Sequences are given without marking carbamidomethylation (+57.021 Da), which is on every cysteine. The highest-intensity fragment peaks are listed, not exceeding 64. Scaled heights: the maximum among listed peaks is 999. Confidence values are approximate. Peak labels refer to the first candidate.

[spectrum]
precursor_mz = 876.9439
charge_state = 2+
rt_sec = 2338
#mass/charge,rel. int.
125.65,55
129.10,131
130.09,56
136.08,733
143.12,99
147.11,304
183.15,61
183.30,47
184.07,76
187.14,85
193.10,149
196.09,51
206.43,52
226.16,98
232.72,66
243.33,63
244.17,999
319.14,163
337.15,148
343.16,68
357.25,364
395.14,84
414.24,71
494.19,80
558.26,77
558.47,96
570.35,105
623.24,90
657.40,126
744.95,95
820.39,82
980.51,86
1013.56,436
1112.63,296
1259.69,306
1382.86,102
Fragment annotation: y1 +K (147.11); y2 +P (244.17); y3 +I (357.25); y7 (657.40); y10 +NEI (1013.56); y11 +V (1112.63); y12 +F (1259.69); b5 (494.19); y1-H2O (129.10); y1-NH3 (130.09); y2-H2O (226.16); b3-H2O (184.07); b6-H2O (623.24); int(VNE) (343.16); imm(Y) (136.08)
Proposed sequence: GSGYEFVNEISGGVIPK
Reliability: almost certain, 99%
PTMs: none | Matched intensity: 69% | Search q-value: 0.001 | From protein: Elongation factor G (fusA, P56002) | Neutral mass: 1751.873 Da | Specificity: one end was not made by the enzyme | Residues whose order the peaks leave open: G1-E5, N8-I10, S11-V14

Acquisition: Experimental condition: organism: Helicobacter pylori. Protease: trypsin.